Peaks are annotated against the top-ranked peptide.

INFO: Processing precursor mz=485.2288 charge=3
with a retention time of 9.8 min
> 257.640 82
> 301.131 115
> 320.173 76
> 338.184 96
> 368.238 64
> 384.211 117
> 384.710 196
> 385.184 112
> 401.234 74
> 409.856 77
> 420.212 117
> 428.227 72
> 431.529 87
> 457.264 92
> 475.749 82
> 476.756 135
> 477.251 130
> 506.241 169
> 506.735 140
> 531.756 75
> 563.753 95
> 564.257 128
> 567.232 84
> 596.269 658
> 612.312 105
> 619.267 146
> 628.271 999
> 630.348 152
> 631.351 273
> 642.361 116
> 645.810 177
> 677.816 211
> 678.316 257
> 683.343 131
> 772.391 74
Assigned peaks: 338.18 y2 | 420.21 y6++ | 506.24 y8++ | 563.75 y9++ | 628.27 y10++ | 677.82 y11++ | 320.17 y2-H2O | 531.76 y9-CH4SO++ | 619.27 y10-H2O++ | 645.81 y11-CH4SO++ | 564.26 y9++ iso1 | 678.32 y11++ iso1
Putative peptide: VVEDGDRPM[Oxidation]TYR
Confidence: almost certain
Formula: C60H96N18O22S
Theoretical neutral mass: 1452.6667 Da
Mass error: -1.5 ppm
Explained intensity: 45%
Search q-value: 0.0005
Protein's organism: Myxococcus xanthus

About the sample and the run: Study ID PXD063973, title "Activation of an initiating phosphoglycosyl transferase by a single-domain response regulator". This sample is of Myxococcus xanthus DK 1622 origin. Sample details: strain: DK1622 background; material: cells. The proteins had been digested by trypsin. How were the spectra acquired? On Orbitrap Exploris 480, using HCD.